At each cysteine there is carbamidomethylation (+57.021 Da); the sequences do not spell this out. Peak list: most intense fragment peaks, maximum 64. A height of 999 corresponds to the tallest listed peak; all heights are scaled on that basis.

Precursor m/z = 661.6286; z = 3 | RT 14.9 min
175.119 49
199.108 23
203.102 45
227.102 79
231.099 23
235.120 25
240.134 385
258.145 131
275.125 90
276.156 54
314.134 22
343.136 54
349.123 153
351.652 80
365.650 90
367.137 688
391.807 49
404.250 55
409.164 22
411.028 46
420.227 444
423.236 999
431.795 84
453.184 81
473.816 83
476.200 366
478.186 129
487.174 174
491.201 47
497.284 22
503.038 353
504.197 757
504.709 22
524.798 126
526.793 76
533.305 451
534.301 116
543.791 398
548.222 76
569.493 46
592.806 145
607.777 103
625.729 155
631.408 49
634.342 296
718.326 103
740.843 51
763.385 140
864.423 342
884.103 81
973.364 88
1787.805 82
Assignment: DNHHPESSSQTETEKEK
Estimated probability: 0.99
Elemental formula: C79H123N25O35 | Error: +1.3 ppm | Share of listed intensity explained: 34% | Observed mass: 1981.864 Da | Order taken from the database: D1-H3, P5-E6, S8-T11, T13-E14, E16-K17
Peak assignments:
175.119 49 none
199.108 23 none
203.102 45 none
227.102 79 none
231.099 23 none
235.120 25 none
240.134 385 none
258.145 131 y2-H2O
275.125 90 none
276.156 54 y2
314.134 22 internal-PES
343.136 54 none
349.123 153 b3-H2O
351.652 80 none
365.650 90 b6++
367.137 688 b3
391.807 49 none
404.250 55 y3
409.164 22 b7++
411.028 46 none
420.227 444 none
423.236 999 none
431.795 84 none
453.184 81 none
473.816 83 none
476.200 366 a4
478.186 129 none
487.174 174 b4-NH3
491.201 47 none
497.284 22 none
503.038 353 none
504.197 757 b4
504.709 22 none
524.798 126 none
526.793 76 none
533.305 451 none
534.301 116 none
543.791 398 none
548.222 76 none
569.493 46 none
592.806 145 none
607.777 103 none
625.729 155 none
631.408 49 none
634.342 296 y5
718.326 103 none
740.843 51 none
763.385 140 y6
864.423 342 none
884.103 81 none
973.364 88 none
1787.805 82 none

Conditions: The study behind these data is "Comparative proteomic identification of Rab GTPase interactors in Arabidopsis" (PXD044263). The sample originates from Arabidopsis thaliana. Sample details: strain: Col-0; material: roots; treatment: naphthyl acetic acid; dose: 5 µM; time: 3 days after treatment (17 days growth); medium: 0.3x Murashige and Skoog, 1% sucrose, liquid; extract: anti-GFP co-immunoprecipitation of crosslinked microsomes. Protease for the digest: trypsin. MS/MS acquired on Q Exactive.